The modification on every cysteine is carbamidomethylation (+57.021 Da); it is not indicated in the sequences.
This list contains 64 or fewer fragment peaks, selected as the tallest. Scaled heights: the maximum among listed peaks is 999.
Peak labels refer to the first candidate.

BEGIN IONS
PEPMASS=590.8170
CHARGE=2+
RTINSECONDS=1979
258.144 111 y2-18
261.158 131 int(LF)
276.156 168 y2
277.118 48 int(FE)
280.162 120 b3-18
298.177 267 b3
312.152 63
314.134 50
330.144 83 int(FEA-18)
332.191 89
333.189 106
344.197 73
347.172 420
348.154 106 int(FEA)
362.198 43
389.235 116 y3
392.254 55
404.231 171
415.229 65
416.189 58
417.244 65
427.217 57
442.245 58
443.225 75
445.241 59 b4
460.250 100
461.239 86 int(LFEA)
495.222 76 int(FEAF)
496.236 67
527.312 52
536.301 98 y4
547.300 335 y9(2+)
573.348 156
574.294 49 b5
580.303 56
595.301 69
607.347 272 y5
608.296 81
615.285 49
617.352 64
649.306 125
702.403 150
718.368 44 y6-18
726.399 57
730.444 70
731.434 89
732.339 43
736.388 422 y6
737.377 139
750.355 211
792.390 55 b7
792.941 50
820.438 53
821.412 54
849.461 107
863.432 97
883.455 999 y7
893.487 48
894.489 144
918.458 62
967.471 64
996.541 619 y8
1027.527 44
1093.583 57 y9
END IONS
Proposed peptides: {"SPLFEAFIEK": 0.99}
Formula: C57H85N11O16; Calculated mass: 1179.6176 Da; Matched intensity: 54%; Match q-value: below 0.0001; Source protein: Polyketide synthase (MXAN_4292, Q1D4F6); Precursor neutral mass: 1179.619 Da

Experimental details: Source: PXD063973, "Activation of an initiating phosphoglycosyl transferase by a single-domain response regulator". Species: Myxococcus xanthus DK 1622. Experimental condition: strain: DK1622 background; material: cells. The peptides come from proteins digested with trypsin. MS2 spectra: HCD, acquired on Orbitrap Exploris 480.